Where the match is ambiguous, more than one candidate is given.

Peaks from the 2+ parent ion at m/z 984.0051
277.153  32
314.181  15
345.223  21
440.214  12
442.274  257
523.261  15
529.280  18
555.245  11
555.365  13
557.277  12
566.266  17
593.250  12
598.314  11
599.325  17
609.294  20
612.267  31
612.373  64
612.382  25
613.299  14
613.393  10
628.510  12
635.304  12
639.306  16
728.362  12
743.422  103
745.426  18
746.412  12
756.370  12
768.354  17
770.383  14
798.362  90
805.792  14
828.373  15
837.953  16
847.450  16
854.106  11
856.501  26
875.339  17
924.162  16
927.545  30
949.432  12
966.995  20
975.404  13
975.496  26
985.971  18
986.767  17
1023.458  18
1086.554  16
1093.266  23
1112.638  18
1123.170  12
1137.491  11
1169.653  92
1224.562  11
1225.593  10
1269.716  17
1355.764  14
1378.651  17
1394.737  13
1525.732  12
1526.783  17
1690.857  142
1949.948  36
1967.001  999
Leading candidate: LYYN(+0.98)GSVGGQAIMGIPAVR (confident)
Monoisotopic mass: 1965.9982 Da
Precursor mass error: -1.3 ppm
Share of listed intensity explained: 74%
Backbone bonds with an ion: 13 of 18
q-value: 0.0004
Source protein: Molybdopterin-guanine dinucleotide biosynthesis protein A (CCNA_02098, A0A0H3C9I1)
Taxon: Caulobacter vibrioides
Measured neutral mass: 1965.996 Da
Order taken from the database: L1-Y2, S6-V7, G9-Q10, A17-R19
Peak labels: prec 1967.001 | y4 442.274 | y17 1690.857 | y7 743.422 | y12 1169.653 | b7 798.362 | b2 277.153 | b5 612.267 | y9 927.545 | prec-NH3++ 975.496 | y8 856.501 | y6 612.382 | y3 345.223 | b10-NH3 1023.458 | y11 1112.638 | y14 1355.764 | y5 555.365 | y15-H2O 1394.737 | b3 440.214 | b15 1525.732 | b4 555.245

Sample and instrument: The biological material was derived from Caulobacter vibrioides NA1000. Conditions of this sample: strain: NA1000; medium: PYE. The protease used was trypsin. The mass spectrometer used for acquisition was timsTOF Pro.